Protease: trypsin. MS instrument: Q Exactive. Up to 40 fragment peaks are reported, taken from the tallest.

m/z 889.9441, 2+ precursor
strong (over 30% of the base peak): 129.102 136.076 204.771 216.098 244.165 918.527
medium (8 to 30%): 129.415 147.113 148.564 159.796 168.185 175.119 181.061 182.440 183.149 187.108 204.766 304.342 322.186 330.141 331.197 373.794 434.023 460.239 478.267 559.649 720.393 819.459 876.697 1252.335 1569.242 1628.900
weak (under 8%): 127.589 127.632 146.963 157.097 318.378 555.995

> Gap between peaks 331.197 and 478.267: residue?
A difference of 147.070 is observed; it matches phenylalanine (F), residue mass 147.068.

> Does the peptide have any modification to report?
Modifications to report: none.

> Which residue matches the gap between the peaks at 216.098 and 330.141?
It works out to 114.043, which fits asparagine (N) (residue mass 114.043).

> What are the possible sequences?
1. SQNSDDTLVVLEFSPK (confidence 99%)

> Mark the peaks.
y1 147.113 | y2 244.165 | y3 331.197 | y4 478.267 | y6 720.393 | y7 819.459 | y8 918.527 | b2 216.098 | b3 330.141 | y1-H2O 129.102

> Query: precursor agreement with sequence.
Theoretical m/z = 889.9440, thus error = +0.1 ppm.